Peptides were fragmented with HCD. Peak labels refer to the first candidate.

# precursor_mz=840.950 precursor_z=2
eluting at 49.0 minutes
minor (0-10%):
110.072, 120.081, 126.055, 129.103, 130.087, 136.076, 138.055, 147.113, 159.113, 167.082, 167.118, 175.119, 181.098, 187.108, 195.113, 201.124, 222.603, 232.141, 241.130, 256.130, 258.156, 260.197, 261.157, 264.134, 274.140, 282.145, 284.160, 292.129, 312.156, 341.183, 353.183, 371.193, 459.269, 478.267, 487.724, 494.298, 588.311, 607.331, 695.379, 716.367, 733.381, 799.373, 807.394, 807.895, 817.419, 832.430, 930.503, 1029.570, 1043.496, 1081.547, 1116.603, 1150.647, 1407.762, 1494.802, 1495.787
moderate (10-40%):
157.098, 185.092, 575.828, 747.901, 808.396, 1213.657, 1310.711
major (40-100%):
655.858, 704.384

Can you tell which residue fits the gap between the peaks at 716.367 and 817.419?
It works out to 101.052, which fits threonine (T) (residue mass 101.048).

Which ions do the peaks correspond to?
175.12 = y1 +R | 232.14 = y2 +G | 459.27 = y4 +NL | 588.31 = y5 +E | 716.37 = y6 +Q | 817.42 = y7 +T | 930.50 = y8 +I | 1029.57 = y9 +V | 1116.60 = y10 +S | 1213.66 = y11 +P | 607.33 = y11(2+) | 1310.71 = y12 +P | 655.86 = y12(2+) | 1407.76 = y13 +P | 704.38 = y13(2+) | 1494.80 = y14 +S | 747.90 = y14(2+) | 187.11 = b2 +SV | 274.14 = b3 +S | 371.19 = b4 +P | 695.38 = y13-H2O(2+) | 256.13 = b3-H2O | 353.18 = b4-H2O | 159.11 = a2 | 832.43 = precursor-NH3(2+) | 157.10 = int. SP-CO | 167.08 = int. SP-H2O | 167.12 = int. PP-CO | 185.09 = int. SP | 195.11 = int. PP | 264.13 = int. SPP-H2O | 282.15 = int. SPP | 284.16 = int. VSP | 478.27 = int. PPPSV | 494.30 = int. PPSVI

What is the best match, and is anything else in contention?
1. SVSPPPSVITQENLGR - 99%

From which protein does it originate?
(E3-independent) E2 ubiquitin-conjugating enzyme (UBE2O, Q9C0C9), residues 320 to 335.

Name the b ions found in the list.
b2, b3 and b4.